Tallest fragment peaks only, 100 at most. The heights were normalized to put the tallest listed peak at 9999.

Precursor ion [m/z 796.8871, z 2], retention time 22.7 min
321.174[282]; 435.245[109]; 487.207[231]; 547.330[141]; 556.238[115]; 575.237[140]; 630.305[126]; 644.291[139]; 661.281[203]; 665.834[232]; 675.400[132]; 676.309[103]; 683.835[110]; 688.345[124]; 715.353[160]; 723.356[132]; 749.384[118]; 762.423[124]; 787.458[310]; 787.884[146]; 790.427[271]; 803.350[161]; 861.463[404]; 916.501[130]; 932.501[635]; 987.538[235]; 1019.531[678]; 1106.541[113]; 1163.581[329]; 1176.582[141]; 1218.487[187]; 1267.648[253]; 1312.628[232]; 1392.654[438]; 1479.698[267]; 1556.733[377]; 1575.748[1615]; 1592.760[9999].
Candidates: {"LSNDGSSAANELLSSK": "99%"}
Molecular formula: C64H109N19O28
Theoretical neutral mass: 1591.7689 Da
Intensity explained: 71%
Cleavages seen: 8 of 15
Organism: Periconia digitata
Order not shown by the fragments: N3-D4, G5-S6, N10-L13, S14-K16
Assignments:
- y3, 321.17
- b6-H2O, 556.24
- b7, 661.28
- p-H2O(2+), 787.88
- y7, 790.43
- b9, 803.35
- y8, 861.46
- y9, 932.50
- y10, 1019.53
- y12, 1163.58
- y14, 1392.65
- y15, 1479.70
- p, 1592.76

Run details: Sample: Periconia digitata. Mycelium ground in liquid nitrogen, sequential Tris/NaCl/urea/guanidine extraction, reduction, alkylation, trypsin digestion, C18 cleanup; nanoUHPLC timsTOF Pro PASEF DDA, Aurora C18 column, 57 min gradient. Sample conditions: strain: Y3 (CNCM I-4278); material: mycelium. Digestion: trypsin. Which instrument? timsTOF Pro.